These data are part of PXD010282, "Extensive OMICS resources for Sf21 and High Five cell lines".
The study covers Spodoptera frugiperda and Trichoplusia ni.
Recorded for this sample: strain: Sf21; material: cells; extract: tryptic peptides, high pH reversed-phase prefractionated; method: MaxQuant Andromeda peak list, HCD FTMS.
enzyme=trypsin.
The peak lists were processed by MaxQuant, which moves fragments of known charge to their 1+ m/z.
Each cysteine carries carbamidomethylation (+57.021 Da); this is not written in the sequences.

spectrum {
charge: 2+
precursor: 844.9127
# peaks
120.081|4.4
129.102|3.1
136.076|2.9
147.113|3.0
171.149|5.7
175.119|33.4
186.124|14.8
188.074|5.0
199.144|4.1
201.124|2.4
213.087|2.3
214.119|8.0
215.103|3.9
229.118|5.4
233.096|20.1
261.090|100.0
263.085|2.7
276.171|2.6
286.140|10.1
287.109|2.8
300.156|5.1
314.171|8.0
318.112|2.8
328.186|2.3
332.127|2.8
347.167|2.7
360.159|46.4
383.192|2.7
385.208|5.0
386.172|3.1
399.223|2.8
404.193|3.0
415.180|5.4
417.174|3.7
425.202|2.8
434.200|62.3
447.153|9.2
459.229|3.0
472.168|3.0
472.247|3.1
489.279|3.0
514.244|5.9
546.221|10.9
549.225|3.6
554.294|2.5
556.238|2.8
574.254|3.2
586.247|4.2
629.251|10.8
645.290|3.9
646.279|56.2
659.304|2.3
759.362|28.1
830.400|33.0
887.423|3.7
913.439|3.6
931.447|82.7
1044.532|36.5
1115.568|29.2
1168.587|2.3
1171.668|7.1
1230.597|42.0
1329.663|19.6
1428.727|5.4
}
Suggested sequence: MEVVDAITALPDSGDR
Estimated probability: 99%
Modified residues: none; Chemical formula: C70H117N19O27S; Precursor error: +1.3 ppm; Share of listed intensity explained: 85%; Cleavages seen: 13 of 15; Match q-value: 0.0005; Precursor neutral mass: 1687.811 Da; Termini: one end was not made by the enzyme
Explained peaks:
mz,ion
175.12,y1
347.17,y3
434.20,y4
549.23,y5
646.28,y6
759.36,y7
830.40,y8
931.45,y9
1044.53,y10
1115.57,y11
1230.60,y12
1329.66,y13
1428.73,y14
261.09,b2
360.16,b3
459.23,b4
574.25,b5
645.29,b6
417.17,y4-NH3
629.25,y6-NH3
913.44,y9-H2O
556.24,b5-H2O
233.10,a2
171.15,internal VV-CO
199.14,internal VV
201.12,internal EV-CO
213.09,internal PD
215.10,internal VD
229.12,internal EV
286.14,internal VDA
300.16,internal DAI
314.17,internal VVD
328.19,internal EVV
385.21,internal VVDA
399.22,internal VDAI
472.17,internal PDSGD